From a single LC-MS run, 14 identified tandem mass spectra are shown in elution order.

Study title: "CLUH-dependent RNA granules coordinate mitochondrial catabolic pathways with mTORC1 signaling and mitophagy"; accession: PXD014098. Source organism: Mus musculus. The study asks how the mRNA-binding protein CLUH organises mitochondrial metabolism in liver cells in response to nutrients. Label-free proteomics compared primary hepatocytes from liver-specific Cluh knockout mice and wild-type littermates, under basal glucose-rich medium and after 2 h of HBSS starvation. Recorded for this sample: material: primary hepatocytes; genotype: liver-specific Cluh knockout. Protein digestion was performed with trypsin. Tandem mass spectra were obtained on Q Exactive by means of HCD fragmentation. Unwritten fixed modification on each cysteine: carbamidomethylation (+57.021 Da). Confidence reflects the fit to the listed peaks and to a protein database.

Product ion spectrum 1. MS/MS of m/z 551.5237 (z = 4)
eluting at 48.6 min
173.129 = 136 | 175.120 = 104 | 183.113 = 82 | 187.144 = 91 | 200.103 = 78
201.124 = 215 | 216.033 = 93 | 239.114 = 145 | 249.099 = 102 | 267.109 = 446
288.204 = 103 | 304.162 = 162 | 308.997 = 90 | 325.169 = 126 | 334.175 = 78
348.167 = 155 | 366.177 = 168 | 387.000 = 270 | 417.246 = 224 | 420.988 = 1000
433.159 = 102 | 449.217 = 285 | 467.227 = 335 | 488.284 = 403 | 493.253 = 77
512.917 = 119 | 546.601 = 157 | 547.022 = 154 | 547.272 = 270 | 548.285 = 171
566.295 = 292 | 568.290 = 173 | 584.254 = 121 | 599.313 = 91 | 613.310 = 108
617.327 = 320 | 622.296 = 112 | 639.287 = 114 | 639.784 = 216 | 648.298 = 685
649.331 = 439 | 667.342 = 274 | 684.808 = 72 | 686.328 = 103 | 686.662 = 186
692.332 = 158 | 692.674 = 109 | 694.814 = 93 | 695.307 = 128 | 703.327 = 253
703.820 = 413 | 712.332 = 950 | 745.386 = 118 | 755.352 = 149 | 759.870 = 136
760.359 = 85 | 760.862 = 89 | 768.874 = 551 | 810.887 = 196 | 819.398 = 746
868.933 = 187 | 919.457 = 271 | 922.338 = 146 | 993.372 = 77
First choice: HEVTVTLQCAGNRRSEMSK - almost certain
Matched peaks:
568.290  y10++
648.298  y11++
712.332  y12++
768.874  y13++
512.917  y13+++
819.398  y14++
546.601  y14+++
868.933  y15++
919.457  y16++
613.310  y16+++
267.109  b2
366.177  b3
467.227  b4
566.295  b5
667.342  b6
334.175  b6++
686.328  b18+++
639.784  y11-NH3++
703.327  y12-H2O++
703.820  y12-NH3++
759.870  y13-H2O++
760.359  y13-NH3++
810.887  y14-NH3++
249.099  b2-H2O
348.167  b3-H2O
449.217  b4-H2O
548.285  b5-H2O
649.331  b6-H2O
325.169  b6-H2O++
239.114  a2
547.022  prec-H2O++++
547.272  prec-NH3++++
173.129  int. VT-CO
183.113  int. VT-H2O
201.124  int. VT
686.662  b18+++ 13C
760.862  y13-NH3++ 13C

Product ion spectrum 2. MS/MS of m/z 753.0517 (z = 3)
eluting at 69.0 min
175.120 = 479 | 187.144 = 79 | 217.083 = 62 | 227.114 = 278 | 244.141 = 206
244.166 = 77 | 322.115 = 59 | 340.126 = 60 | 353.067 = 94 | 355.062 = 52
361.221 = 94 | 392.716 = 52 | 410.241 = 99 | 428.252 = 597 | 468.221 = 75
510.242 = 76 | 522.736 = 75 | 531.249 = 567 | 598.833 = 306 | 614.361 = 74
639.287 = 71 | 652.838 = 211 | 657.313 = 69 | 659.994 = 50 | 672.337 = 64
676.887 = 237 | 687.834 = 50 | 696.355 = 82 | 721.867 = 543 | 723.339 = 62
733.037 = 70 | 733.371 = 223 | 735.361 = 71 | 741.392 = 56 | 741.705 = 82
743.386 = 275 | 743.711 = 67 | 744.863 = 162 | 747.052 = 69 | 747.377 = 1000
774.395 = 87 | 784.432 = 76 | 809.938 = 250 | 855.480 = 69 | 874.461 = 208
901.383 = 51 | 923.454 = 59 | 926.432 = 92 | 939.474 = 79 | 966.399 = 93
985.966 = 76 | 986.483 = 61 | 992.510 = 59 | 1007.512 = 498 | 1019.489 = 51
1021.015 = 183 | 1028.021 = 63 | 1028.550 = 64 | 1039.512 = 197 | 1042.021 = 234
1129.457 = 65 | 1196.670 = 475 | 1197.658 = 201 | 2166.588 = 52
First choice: SRHEEHERPPFVAYPHLR - highly likely
Matched peaks:
175.120  y1
855.480  y7
428.252  y7++
1196.670  y10
598.833  y10++
676.887  y11++
809.938  y13++
874.461  y14++
1007.512  y16++
244.141  b2
510.242  b4
639.287  b5
531.249  b8++
1042.021  b17++
227.114  b2-NH3
522.736  b8-NH3++
747.052  prec-H2O+++
747.377  prec-NH3+++

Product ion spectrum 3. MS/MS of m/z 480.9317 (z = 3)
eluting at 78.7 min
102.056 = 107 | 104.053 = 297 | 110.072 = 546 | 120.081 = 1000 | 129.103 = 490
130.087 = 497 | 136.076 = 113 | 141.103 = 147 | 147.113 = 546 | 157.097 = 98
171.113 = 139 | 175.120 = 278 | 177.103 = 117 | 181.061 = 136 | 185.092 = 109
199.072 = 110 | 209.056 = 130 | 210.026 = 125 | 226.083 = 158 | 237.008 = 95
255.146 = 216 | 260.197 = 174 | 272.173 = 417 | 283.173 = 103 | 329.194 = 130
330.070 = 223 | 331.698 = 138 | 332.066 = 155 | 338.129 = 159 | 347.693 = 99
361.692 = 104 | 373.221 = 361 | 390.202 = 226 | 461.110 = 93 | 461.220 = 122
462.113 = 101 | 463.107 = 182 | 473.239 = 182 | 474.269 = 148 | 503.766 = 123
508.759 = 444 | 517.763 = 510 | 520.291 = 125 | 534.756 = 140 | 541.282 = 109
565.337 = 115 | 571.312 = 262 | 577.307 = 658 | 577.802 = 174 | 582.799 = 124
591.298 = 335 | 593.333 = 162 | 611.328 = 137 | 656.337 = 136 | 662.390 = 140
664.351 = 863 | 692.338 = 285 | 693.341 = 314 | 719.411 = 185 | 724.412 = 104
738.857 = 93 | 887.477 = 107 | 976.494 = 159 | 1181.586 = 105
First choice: IWRHEGPSAFLK - almost certain
Matched peaks:
147.113  y1
260.197  y2
565.337  y5
283.173  y5++
662.390  y6
331.698  y6++
719.411  y7
571.312  y10++
664.351  y11++
593.333  b4
361.692  b5++
390.202  b6++
517.763  b9++
1181.586  b10
591.298  b10++
129.103  y1-H2O
130.087  y1-NH3
473.239  b8-H2O++
508.759  b9-H2O++
272.173  a2
157.097  int. PS-CO
185.092  int. PS
102.056  immonium E
110.072  immonium H
120.081  immonium F

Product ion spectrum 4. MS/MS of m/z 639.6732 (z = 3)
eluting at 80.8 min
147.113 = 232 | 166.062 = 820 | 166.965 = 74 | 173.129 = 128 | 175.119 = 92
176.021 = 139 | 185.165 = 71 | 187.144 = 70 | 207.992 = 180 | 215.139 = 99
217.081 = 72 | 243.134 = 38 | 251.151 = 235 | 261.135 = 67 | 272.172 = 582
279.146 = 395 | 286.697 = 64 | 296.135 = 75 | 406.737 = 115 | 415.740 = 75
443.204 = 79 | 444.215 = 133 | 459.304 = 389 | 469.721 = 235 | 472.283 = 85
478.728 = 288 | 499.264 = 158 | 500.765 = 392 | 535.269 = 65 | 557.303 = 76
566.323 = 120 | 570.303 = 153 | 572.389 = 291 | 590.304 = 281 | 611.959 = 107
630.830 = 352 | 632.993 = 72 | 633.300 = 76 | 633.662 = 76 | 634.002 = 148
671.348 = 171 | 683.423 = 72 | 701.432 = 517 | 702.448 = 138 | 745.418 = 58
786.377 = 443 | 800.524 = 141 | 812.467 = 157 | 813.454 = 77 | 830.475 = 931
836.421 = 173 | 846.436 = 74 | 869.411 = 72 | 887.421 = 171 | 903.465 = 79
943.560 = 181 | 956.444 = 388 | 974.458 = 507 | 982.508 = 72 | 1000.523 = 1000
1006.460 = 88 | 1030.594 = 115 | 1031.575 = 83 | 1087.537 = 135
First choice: RDVQATDTSIEELGRVK - almost certain
Matched peaks:
147.113  y1
459.304  y4
572.389  y5
286.697  y5++
701.432  y6
830.475  y7
415.740  y7++
943.560  y8
472.283  y8++
1030.594  y9
566.323  y10++
499.264  b4
570.303  b5
671.348  b6
786.377  b7
887.421  b8
444.215  b8++
974.458  b9
1087.537  b10
836.421  b15++
683.423  y6-H2O
812.467  y7-H2O
813.454  y7-NH3
406.737  y7-H2O++
869.411  b8-H2O
956.444  b9-H2O
478.728  b9-H2O++
535.269  b10-H2O++
634.002  prec-NH3+++
215.139  int. IE-CO
217.081  int. TD
243.134  int. IE

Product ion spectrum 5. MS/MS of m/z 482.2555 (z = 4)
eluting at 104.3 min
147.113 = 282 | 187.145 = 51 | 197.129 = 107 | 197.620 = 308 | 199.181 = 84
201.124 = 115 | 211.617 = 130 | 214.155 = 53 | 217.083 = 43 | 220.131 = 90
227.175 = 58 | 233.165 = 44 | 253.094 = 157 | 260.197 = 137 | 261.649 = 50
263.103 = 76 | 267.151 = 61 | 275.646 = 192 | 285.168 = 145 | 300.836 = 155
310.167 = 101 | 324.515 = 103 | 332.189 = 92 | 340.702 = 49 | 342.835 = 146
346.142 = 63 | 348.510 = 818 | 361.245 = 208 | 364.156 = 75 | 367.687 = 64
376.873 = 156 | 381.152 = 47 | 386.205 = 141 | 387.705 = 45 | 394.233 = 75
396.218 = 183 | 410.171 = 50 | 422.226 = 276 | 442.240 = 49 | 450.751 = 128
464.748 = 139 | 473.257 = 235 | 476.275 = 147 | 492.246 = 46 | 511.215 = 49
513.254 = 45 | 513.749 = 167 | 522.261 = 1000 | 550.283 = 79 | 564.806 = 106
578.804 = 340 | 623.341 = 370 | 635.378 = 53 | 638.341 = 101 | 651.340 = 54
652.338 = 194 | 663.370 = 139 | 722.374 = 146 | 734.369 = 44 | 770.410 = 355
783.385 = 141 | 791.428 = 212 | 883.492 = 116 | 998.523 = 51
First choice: RAGHQLQHDLFFDTLK - almost certain
Matched peaks:
147.113  y1
260.197  y2
361.245  y3
476.275  y4
623.341  y5
770.410  y6
883.492  y7
998.523  y8
285.168  b3
422.226  b4
211.617  b4++
550.283  b5
275.646  b5++
663.370  b6
332.189  b6++
791.428  b7
396.218  b7++
464.748  b8++
310.167  b8+++
522.261  b9++
348.510  b9+++
578.804  b10++
386.205  b10+++
652.338  b11++
783.385  b13++
387.705  b7-NH3++
513.254  b9-H2O++
513.749  b9-NH3++
394.233  a4
635.378  a6
217.083  int. DT
253.094  int. HD
263.103  int. FD
381.152  int. QHD
410.171  int. FFD

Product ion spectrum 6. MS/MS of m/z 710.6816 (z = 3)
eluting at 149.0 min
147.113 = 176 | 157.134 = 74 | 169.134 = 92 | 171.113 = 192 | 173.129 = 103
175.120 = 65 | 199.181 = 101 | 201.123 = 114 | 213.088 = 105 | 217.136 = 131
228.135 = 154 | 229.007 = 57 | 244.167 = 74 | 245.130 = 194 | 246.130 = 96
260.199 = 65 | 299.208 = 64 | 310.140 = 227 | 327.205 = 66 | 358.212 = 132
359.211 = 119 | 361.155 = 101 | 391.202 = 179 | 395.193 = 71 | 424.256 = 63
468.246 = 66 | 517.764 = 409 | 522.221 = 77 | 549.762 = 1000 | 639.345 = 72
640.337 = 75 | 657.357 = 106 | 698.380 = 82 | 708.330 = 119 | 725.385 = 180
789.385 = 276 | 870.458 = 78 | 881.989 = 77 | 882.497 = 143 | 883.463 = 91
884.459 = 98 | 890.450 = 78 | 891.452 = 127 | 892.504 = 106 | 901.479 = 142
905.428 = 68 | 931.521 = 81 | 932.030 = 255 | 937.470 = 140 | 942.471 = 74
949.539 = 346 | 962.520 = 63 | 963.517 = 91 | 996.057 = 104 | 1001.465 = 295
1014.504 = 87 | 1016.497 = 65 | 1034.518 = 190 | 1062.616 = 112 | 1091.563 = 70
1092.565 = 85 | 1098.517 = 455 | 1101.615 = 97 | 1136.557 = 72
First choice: AVASLNTPFMPPDPDVSPM(ox)K - highly likely
Matched peaks:
147.113  y1
391.202  y3
789.385  y7
395.193  y7++
1001.465  y9
1098.517  y10
549.762  y10++
171.113  b2
657.357  b7
901.479  b9
327.205  y3-CH4SO
725.385  y7-CH4SO
937.470  y9-CH4SO
1034.518  y10-CH4SO
517.764  y10-CH4SO++
424.256  b5-H2O
639.345  b7-H2O
640.337  b7-NH3
883.463  b9-H2O
884.459  b9-NH3
1014.504  b10-H2O
310.140  int. PPD
522.221  int. PPDPD

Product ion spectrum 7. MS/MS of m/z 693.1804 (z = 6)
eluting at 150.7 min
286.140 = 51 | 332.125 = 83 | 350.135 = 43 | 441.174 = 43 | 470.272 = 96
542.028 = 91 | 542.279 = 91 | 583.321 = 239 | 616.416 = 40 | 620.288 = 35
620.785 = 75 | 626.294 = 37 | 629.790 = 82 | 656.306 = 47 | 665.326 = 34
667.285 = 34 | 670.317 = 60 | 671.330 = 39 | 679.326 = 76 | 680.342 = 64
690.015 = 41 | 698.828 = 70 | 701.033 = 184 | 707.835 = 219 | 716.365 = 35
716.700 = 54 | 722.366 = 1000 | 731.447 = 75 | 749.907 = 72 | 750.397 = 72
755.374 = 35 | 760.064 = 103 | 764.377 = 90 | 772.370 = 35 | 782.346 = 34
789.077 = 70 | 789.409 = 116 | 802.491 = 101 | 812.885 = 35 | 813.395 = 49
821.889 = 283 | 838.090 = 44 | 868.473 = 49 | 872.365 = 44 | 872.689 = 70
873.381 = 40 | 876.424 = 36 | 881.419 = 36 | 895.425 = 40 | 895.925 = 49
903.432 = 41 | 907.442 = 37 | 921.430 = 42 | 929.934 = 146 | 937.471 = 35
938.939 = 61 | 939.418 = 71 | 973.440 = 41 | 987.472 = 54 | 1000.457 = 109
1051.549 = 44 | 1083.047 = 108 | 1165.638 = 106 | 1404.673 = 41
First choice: THSDSKPYGPTSVGLDFSLPGM(ox)EHVYGIPEHADSLRLK - highly likely
Matched peaks:
616.416  y5
731.447  y6
470.272  y8++
1165.638  y10
583.321  y10++
749.907  y13++
690.015  y18+++
1083.047  y19++
722.366  y19+++
760.064  y20+++
789.077  y21+++
838.090  y22+++
441.174  b4
656.306  b6
973.440  b9
629.790  b12++
679.326  b13++
707.835  b14++
764.377  b15++
821.889  b16++
895.425  b17++
938.939  b18++
626.294  b18+++
1051.549  y9-NH3
620.785  b12-H2O++
670.317  b13-H2O++
698.828  b14-H2O++
755.374  b15-H2O++
812.885  b16-H2O++
929.934  b18-H2O++
286.140  int. PTS
332.125  int. DFS-H2O
350.135  int. DFS
667.285  int. PGM(ox)EHV
789.409  y21+++ 13C
895.925  b17++ 13C

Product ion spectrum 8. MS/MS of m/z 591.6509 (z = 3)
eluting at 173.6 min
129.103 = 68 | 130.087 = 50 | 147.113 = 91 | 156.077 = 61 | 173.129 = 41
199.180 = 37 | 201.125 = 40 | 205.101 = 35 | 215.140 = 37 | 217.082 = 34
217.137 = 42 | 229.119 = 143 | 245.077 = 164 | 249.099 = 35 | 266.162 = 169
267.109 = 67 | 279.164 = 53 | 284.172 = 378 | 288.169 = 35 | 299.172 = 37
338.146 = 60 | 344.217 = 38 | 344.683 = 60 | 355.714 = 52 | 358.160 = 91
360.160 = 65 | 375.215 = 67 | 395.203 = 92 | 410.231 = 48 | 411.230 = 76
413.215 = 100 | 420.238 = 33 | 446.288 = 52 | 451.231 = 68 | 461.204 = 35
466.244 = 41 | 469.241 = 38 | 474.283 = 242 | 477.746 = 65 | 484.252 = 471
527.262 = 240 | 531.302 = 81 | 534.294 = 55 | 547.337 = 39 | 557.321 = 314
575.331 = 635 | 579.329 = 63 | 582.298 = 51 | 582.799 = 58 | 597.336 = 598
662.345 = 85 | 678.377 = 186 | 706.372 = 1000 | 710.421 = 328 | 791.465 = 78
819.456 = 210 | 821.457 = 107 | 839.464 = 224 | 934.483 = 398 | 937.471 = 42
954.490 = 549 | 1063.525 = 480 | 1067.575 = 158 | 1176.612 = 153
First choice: RAFVTMLDELLAEHK - almost certain
Matched peaks:
147.113  y1
284.172  y2
413.215  y3
484.252  y4
597.336  y5
299.172  y5++
710.421  y6
355.714  y6++
839.464  y7
420.238  y7++
954.490  y8
477.746  y8++
1067.575  y9
534.294  y9++
375.215  b3
474.283  b4
575.331  b5
288.169  b5++
706.372  b6
819.456  b7
410.231  b7++
934.483  b8
1063.525  b9
1176.612  b10
129.103  y1-H2O
130.087  y1-NH3
266.162  y2-H2O
395.203  y3-H2O
466.244  y4-H2O
579.329  y5-H2O
821.457  y7-H2O
411.230  y7-H2O++
937.471  y8-NH3
469.241  y8-NH3++
557.321  b5-H2O
279.164  b5-H2O++
344.683  b6-H2O++
446.288  a4
547.337  a5
678.377  a6
791.465  a7
173.129  int. VT-CO
201.125  int. VT
217.082  int. DE-CO
229.119  int. LD
245.077  int. DE
249.099  int. EH-H2O
267.109  int. EH
338.146  int. AEH
358.160  int. LDE
360.160  int. MLD
451.231  int. LAEH
461.204  int. TMLD

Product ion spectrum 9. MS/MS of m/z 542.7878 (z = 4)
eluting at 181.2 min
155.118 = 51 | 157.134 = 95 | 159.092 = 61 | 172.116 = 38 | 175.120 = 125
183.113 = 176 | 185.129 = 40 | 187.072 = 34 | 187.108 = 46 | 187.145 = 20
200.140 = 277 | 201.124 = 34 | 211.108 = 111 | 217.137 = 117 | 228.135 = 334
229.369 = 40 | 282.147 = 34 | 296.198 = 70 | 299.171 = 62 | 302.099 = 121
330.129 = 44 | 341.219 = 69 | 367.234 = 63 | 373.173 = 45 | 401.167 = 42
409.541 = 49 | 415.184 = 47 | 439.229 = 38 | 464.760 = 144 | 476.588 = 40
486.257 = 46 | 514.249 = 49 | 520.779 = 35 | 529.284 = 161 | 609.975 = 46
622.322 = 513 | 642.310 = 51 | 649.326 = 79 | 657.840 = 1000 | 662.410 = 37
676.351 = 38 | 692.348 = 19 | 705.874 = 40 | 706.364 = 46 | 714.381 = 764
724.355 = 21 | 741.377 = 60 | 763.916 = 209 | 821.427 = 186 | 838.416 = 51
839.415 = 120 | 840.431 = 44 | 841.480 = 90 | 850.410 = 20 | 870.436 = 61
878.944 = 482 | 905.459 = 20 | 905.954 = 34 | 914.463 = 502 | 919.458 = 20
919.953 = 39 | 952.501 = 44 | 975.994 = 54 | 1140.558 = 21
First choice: INLADDVLAWEHERFAIR - almost certain
Matched peaks:
175.120  y1
662.410  y5
464.760  y7++
529.284  y8++
622.322  y9++
657.840  y10++
714.381  y11++
476.588  y11+++
763.916  y12++
821.427  y13++
878.944  y14++
914.463  y15++
609.975  y15+++
228.135  b2
341.219  b3
642.310  b6
741.377  b7
905.459  b15++
649.326  y10-NH3++
705.874  y11-NH3++
870.436  y14-NH3++
905.954  y15-NH3++
211.108  b2-NH3
724.355  b7-NH3
200.140  a2
157.134  int. LA-CO
185.129  int. LA
187.072  int. AD
299.171  int. NLA
302.099  int. ADD
330.129  int. DDV
401.167  int. ADDV
415.184  int. LADD
159.092  immonium W

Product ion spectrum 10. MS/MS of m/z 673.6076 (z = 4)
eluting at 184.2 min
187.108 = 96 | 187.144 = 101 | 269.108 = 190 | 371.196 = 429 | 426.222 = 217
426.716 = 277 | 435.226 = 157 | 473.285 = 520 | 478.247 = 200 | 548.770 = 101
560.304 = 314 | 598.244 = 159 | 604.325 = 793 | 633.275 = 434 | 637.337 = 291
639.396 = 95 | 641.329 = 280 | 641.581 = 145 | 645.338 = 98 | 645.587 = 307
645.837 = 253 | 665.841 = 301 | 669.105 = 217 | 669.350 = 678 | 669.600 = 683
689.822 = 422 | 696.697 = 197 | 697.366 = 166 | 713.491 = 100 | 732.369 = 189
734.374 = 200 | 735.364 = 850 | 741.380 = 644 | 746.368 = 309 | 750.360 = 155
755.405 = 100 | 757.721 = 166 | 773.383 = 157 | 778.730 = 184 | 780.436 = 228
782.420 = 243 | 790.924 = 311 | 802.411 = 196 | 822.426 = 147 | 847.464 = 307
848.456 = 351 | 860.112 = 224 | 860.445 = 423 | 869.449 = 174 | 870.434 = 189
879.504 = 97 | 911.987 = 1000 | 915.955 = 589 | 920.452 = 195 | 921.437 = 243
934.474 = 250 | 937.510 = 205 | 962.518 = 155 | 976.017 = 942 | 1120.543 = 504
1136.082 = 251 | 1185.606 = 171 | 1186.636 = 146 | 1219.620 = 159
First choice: IPQATRDITRDLEALEQHMNALR - highly likely
Matched peaks:
473.285  y4
604.325  y5
741.380  y6
371.196  y6++
869.449  y7
435.226  y7++
637.337  y16+++
860.112  y22+++
645.338  y22++++
782.420  b7
755.405  b13++
790.924  b14++
847.464  b15++
911.987  b16++
976.017  b17++
696.697  b18+++
426.716  y7-NH3++
669.105  prec-H2O++++
669.350  prec-NH3++++
669.600  prec-NH3++++ 13C
860.445  y22+++ 13C

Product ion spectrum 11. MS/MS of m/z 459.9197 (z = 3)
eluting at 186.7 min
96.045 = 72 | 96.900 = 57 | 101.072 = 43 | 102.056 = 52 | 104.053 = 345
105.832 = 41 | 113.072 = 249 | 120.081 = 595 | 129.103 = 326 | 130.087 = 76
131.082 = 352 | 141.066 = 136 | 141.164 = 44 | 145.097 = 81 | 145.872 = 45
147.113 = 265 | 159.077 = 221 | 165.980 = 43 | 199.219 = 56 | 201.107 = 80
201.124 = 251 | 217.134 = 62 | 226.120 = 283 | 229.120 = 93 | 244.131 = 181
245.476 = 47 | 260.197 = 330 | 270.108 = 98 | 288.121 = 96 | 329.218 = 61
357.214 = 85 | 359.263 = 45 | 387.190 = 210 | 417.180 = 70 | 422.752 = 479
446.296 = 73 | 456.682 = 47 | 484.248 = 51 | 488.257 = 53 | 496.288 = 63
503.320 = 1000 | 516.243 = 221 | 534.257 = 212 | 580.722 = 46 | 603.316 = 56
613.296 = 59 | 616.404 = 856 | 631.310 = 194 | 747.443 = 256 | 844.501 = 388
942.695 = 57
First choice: GTEVFPMLGSVLK - almost certain
Matched peaks:
147.113  y1
260.197  y2
359.263  y3
446.296  y4
503.320  y5
616.404  y6
747.443  y7
844.501  y8
422.752  y8++
496.288  y9++
159.077  b2
288.121  b3
387.190  b4
534.257  b5
631.310  b6
129.103  y1-H2O
130.087  y1-NH3
141.066  b2-H2O
270.108  b3-H2O
516.243  b5-H2O
613.296  b6-H2O
131.082  a2
603.316  a6
201.124  int. EV-CO
226.120  int. GSV-H2O
229.120  int. EV
244.131  int. GSV
357.214  int. LGSV
102.056  immonium E
104.053  immonium M
120.081  immonium F

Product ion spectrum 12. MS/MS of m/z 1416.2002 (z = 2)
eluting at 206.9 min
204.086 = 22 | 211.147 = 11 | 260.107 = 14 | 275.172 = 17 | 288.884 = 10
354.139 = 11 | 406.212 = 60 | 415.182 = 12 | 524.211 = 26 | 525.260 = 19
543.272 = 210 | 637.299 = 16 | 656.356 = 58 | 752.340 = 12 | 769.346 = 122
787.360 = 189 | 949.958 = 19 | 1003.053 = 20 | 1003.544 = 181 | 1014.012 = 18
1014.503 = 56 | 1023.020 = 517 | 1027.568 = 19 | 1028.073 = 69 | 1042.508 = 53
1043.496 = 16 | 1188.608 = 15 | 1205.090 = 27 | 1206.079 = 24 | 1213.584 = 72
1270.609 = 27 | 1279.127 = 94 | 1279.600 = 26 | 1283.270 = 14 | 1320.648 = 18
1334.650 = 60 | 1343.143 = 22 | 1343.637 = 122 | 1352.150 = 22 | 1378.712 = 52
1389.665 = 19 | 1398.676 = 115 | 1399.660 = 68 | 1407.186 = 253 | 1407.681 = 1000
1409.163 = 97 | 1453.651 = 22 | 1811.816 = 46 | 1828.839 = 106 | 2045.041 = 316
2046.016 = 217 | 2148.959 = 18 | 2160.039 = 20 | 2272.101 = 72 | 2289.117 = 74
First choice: QNQSTLDPNSPRDFIDSFLIHMQK - highly likely
Matched peaks:
275.172  y2
406.212  y3
543.272  y4
656.356  y5
1003.544  y8
1378.712  y11
2045.041  y17
1023.020  y17++
2160.039  y18
1352.150  y23++
787.360  b7
1453.651  b13
1828.839  b16
2289.117  b20
1213.584  b21++
1279.127  b22++
1343.143  b23++
525.260  y4-H2O
1014.012  y17-H2O++
1014.503  y17-NH3++
1343.637  y23-NH3++
354.139  b3-NH3
769.346  b7-H2O
1320.648  b12-H2O
1811.816  b16-NH3
2272.101  b20-NH3
1205.090  b21-NH3++
1270.609  b22-NH3++
1334.650  b23-NH3++
1407.186  prec-H2O++
1407.681  prec-NH3++
260.107  int. MQ

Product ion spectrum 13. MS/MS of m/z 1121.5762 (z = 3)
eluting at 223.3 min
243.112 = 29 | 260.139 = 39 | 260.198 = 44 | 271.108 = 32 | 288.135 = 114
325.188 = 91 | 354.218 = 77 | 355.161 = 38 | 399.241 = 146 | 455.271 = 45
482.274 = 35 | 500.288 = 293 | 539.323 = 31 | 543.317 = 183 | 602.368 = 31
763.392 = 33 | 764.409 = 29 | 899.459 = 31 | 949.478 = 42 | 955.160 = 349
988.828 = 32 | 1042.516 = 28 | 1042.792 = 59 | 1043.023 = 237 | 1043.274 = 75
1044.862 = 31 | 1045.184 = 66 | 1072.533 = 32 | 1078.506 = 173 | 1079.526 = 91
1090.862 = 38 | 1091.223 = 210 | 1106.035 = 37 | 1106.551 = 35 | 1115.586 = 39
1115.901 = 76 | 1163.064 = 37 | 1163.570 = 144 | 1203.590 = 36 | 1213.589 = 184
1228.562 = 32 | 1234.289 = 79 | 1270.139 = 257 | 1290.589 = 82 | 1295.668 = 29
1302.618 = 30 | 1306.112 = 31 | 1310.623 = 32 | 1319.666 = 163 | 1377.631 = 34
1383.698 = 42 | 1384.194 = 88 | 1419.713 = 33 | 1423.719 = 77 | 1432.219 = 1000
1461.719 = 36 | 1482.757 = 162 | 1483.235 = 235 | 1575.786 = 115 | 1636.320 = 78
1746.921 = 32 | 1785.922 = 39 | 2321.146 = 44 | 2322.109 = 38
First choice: VLWTPQVLTNGVQFFRVSPDGEEGYPGELK - almost certain
Matched peaks:
260.198  y2
543.317  y5
1078.506  y10
1290.589  y12
1377.631  y13
1106.035  y20++
1163.064  y21++
1213.589  y22++
1270.139  y23++
1319.666  y24++
1383.698  y25++
1432.219  y26++
1482.757  y27++
988.828  y27+++
1575.786  y28++
399.241  b3
500.288  b4
1423.719  y26-NH3++
482.274  b4-H2O
1115.901  prec-NH3+++
260.139  int. WT-CO
288.135  int. WT
325.188  int. PQV
539.323  int. PQVLT
1384.194  y25++ 13C

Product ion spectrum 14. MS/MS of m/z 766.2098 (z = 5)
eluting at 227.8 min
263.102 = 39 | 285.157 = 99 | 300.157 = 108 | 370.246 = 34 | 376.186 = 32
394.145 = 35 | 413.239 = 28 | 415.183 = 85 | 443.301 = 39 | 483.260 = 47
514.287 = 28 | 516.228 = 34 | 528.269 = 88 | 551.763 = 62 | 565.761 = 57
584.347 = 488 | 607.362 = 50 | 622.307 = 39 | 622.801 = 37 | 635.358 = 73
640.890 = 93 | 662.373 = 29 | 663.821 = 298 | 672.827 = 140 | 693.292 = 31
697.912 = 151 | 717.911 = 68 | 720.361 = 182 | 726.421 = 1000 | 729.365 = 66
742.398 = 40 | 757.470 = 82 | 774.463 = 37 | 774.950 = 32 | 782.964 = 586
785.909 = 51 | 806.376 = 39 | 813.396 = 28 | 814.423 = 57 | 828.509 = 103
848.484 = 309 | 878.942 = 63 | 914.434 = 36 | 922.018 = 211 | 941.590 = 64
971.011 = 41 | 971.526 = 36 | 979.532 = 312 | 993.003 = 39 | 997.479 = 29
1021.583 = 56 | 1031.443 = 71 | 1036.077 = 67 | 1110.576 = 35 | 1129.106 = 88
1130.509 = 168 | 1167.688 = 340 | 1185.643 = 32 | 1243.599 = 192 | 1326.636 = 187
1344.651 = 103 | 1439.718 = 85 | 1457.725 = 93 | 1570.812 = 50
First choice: SELNAYSHEVITILGEIDFMLGNLPELASARPAKK - almost certain
Matched peaks:
443.301  y4
757.470  y7
828.509  y8
941.590  y9
1167.688  y11
584.347  y11++
640.890  y12++
697.912  y13++
726.421  y14++
782.964  y15++
848.484  y16++
922.018  y17++
979.532  y18++
1036.077  y19++
1129.106  y21++
1185.643  y22++
1031.443  b9
516.228  b9++
1130.509  b10
565.761  b10++
1243.599  b11
622.307  b11++
1344.651  b12
672.827  b12++
1457.725  b13
729.365  b13++
1570.812  b14
785.909  b14++
814.423  b15++
878.942  b16++
993.003  b18++
717.911  y14-NH3++
971.011  y18-NH3++
1326.636  b12-H2O
663.821  b12-H2O++
1439.718  b13-H2O
720.361  b13-H2O++
263.102  int. DF
285.157  int. LGN
300.157  int. LGE
376.186  int. IDF
394.145  int. DFM
413.239  int. ILGE
415.183  int. GEID